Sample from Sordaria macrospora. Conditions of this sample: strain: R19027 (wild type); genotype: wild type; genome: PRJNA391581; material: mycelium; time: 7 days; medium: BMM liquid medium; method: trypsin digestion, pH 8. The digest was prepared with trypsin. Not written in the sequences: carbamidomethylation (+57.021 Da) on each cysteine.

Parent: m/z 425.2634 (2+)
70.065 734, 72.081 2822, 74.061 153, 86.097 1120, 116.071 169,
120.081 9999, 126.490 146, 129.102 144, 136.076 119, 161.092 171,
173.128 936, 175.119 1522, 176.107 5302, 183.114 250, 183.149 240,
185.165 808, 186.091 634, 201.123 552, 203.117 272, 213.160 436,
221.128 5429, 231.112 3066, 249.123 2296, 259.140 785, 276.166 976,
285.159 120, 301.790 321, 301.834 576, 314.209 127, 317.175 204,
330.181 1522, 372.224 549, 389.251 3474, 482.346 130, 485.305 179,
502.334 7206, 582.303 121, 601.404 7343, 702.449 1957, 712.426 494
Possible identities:
- FTVLLTR (99%)
Modifications: none
Formula: C40H68N10O10
Calculated mass: 848.5120 Da
Intensity explained: 84%
Bond coverage: 6 of 6
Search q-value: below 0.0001
Protein match: Protein kinase domain-containing protein (SMACR_02970, A0A8S9A330)
Residues: 422-428
Organism: Sordaria macrospora
Observed mass: 848.512 Da
Interpreted peaks: 72.081 (imm. V), 74.061 (imm. T), 86.097 (imm. L/I), 120.081 (imm. F), 173.128 (int TV-CO), 175.119 (y1), 183.114 (int TV-H2O), 185.165 (int VL-CO), 201.123 (int TV), 213.160 (int VL), 221.128 (a2), 231.112 (b2-H2O), 249.123 (b2), 259.140 (y2-NH3), 276.166 (y2), 314.209 (int TVL), 330.181 (b3-H2O), 372.224 (y3-NH3), 389.251 (y3), 485.305 (y4-NH3), 502.334 (y4), 601.404 (y5), 702.449 (y6)